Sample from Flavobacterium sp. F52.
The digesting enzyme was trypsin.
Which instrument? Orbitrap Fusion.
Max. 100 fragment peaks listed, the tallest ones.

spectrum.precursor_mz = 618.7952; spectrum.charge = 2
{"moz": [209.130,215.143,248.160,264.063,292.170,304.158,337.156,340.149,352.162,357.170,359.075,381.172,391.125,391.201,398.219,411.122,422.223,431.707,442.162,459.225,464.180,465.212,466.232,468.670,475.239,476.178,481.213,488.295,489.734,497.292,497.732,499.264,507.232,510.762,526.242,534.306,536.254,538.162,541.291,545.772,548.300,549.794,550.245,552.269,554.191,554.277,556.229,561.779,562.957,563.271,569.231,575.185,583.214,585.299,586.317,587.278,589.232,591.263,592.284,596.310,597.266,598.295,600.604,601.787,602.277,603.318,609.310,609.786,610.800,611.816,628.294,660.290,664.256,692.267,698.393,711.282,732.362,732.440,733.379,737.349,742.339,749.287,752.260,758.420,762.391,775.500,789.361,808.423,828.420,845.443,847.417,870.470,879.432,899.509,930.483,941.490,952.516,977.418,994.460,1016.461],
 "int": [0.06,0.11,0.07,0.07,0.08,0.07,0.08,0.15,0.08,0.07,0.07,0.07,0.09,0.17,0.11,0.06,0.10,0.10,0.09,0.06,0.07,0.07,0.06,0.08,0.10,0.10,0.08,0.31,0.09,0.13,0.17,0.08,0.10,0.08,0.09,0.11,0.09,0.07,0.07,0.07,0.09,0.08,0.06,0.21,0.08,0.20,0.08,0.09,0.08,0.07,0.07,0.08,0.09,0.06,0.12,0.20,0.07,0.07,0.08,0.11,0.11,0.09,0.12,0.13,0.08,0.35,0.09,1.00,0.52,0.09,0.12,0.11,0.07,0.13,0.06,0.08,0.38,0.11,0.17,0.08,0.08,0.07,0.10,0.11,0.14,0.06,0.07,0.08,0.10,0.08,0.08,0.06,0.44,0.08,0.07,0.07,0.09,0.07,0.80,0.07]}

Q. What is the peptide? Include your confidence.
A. EIDFEDQGRK
Match confidence: 0.99

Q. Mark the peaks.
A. a2 = 215.143, b3-H2O = 340.149, y7-NH3 2+ = 431.707, y4 = 488.295, y8 2+ = 497.732, y9-NH3 2+ = 545.772, y9 2+ = 554.277, y5-H2O = 585.299, y5 = 603.318, parent-H2O 2+ = 609.786, y6 = 732.362, b6 = 749.287, y7 = 879.432, y8-NH3 = 977.418, y8 = 994.460